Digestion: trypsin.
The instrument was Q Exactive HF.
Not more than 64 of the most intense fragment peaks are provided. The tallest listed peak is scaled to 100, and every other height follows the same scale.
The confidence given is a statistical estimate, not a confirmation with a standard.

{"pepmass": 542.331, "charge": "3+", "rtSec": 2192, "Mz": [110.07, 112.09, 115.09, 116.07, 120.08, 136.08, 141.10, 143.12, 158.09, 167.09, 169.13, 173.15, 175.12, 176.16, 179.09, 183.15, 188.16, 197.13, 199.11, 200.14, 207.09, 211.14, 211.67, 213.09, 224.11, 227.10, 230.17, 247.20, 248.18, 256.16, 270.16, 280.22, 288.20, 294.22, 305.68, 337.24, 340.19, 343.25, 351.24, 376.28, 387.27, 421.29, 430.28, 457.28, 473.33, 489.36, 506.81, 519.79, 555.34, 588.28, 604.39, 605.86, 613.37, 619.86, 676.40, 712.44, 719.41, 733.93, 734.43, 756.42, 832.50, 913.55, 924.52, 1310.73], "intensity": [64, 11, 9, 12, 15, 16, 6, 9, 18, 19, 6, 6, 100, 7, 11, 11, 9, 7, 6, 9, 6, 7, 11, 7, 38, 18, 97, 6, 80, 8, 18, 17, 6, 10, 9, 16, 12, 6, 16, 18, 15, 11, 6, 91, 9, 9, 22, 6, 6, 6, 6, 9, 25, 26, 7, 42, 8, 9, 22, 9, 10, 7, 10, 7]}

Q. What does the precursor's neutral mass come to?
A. 1623.971 Da, i.e. (m/z − 1.00728) × 3.

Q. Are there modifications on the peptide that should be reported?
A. Yes. To be listed: a TMT 6/10/11-plex tag on the N-terminus and a TMT 6/10/11-plex tag on K1.

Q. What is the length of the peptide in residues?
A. A total of 10 residues.

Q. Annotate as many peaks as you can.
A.
m/z 175.12: y1 +R
m/z 387.27: y3 +LV
m/z 613.37: y5 +PE
m/z 712.44: y6 +V
m/z 924.52: y8 +PD
m/z 294.22: b1^2+ +(+229.16)-K(+229.16)
m/z 351.24: b2^2+ +N
m/z 913.55: b4 +PD
m/z 457.28: b4^2+
m/z 506.81: b5^2+ +V
m/z 555.34: b6^2+ +P
m/z 619.86: b7^2+ +E
m/z 676.40: b8^2+ +L
m/z 158.09: y1-17
m/z 340.19: PEL internal
m/z 112.09: imm. R-17
m/z 230.17: intact tag

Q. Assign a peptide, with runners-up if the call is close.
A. (+229.16)-K(+229.16)NPDVPELVR (0.99)

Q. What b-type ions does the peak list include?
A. b1, b2, b4, b5, b6, b7 and b8.

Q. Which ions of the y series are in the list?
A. y1, y3, y5, y6 and y8.

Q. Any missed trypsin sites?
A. Number missed: 1, directly after K1.